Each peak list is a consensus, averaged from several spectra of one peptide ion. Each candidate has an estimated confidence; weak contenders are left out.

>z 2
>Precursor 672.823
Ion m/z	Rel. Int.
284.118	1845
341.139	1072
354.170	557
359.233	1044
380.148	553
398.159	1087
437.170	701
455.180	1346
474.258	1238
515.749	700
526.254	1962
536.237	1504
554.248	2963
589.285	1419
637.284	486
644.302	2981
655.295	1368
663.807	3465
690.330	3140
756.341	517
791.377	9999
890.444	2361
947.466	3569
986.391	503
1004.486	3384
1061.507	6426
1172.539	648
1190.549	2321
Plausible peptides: {"GPEGGGVTTDDALR": 0.99}
PTMs: none | Theoretical neutral mass: 1343.6317 Da | Explained intensity: 98% | Cleavages seen: 11 of 13
Fragment matches: 359.233: y3 | 474.258: y4 | 589.285: y5 | 690.330: y6 | 791.377: y7 | 890.444: y8 | 947.466: y9 | 1004.486: y10 | 1061.507: y11 | 1190.549: y12 | 644.302: y13(2+) | 284.118: b3 | 341.139: b4 | 398.159: b5 | 455.180: b6 | 554.248: b7 | 655.295: b8 | 756.341: b9 | 986.391: b11 | 1172.539: y12-H2O | 380.148: b5-H2O | 437.170: b6-H2O | 536.237: b7-H2O | 637.284: b8-H2O | 526.254: a7 | 663.807: precursor-H2O(2+)

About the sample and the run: The sample was sourced from Zea mays. Fragmentation | CID.